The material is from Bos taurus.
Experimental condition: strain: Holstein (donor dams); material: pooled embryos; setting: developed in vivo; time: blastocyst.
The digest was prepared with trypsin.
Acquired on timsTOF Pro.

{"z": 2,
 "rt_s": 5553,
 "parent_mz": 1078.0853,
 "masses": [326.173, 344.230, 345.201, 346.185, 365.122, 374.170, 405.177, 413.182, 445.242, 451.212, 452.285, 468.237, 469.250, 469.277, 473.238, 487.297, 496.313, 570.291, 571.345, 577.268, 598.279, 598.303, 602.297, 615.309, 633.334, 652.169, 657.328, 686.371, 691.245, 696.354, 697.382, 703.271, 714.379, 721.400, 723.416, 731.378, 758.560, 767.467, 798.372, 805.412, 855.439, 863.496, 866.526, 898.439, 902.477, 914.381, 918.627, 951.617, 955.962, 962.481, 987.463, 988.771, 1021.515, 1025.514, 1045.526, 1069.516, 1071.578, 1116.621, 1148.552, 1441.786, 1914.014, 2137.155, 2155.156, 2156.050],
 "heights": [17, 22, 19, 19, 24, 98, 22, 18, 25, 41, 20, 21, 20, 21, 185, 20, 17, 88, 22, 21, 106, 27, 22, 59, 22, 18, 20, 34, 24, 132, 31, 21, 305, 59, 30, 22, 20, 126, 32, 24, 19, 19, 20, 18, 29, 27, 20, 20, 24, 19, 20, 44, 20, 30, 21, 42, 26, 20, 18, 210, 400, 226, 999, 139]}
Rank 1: QLPEFVPLDYSVPVEVPVK, probability 90%
Modified residues: none
Chemical formula: C103H159N21O29
Mass error: -2.4 ppm
Backbone bonds with an ion: 8 of 18
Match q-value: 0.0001
Source protein: Large ribosomal subunit protein mL65 (MRPS30, P82924)
Measured neutral mass: 2154.156 Da
Stretches of unproven order: Q1-L2, P3-E4, P7-D9, Y10-S11, P13-V14, E15-K19
Assignments:
571.345,y_5
767.467,y_7
866.526,y_8
1116.621,y_10
1441.786,y_13
721.400,y_13++
1914.014,y_17
468.237,b_4
615.309,b_5
714.379,b_6
451.212,b_4-NH3
598.279,b_5-NH3
1021.515,b_9-H2O
2155.156,p
374.170,internal-PEF
473.238,internal-PEFV
570.291,internal-PEFVP